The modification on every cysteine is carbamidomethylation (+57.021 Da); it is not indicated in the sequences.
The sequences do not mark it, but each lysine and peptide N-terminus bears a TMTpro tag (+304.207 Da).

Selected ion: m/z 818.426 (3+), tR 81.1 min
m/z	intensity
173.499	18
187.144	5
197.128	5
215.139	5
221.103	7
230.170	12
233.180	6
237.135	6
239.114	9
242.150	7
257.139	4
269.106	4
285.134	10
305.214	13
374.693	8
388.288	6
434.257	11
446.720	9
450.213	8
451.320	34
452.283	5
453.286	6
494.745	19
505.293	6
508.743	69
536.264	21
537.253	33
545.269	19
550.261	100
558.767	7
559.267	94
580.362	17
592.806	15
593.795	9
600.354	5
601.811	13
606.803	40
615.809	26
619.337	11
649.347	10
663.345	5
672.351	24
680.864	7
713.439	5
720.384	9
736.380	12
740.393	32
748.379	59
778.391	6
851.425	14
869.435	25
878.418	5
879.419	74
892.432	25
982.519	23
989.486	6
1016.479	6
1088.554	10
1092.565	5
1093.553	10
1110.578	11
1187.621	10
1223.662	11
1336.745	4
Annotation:
y1 +K	451.320
y2 +E	580.362
y3 +C	740.393
y4 +E	869.435
y5 +L	982.519
y6 +Q	1110.578
y7 +L	1223.662
y8 +L	1336.745
b1 +E	434.257
b2 +A	505.293
b3 +N	619.337
b4 +E	748.379
b5 +M	879.419
b6 +H	1016.479
b6++	508.743
b7++ +T	559.267
b8++ +L	615.809
b9++ +L	672.351
b10++ +Q	736.380
y4-H2O	851.425
y6-H2O	1092.565
y6-NH3	1093.553
b7-H2O++	550.261
b8-H2O++	606.803
b9-H2O++	663.345
a4	720.384
TL-CO internal	187.144
TL-H2O internal	197.128
TL internal	215.139
HT-H2O internal	221.103
HT internal	239.114
LQ internal	242.150
MH internal	269.106
cleaved tag	305.214
Peptide: EANEMHTLLQLECEK (high, 99%)
Modifications: only the fixed ones
Share of listed intensity explained: 71%
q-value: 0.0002
Protein: Kinectin 1 (Ktn1, A0A8I6A4W2)
Position in protein: 1098-1112
Order not fixed by the main ion series: none

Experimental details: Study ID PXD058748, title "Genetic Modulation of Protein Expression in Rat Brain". Biological source: Rattus norvegicus. Experimental condition: material: whole brain. Enzyme used for proteolysis: trypsin. The instrument was Orbitrap Fusion, and the fragmentation method was HCD.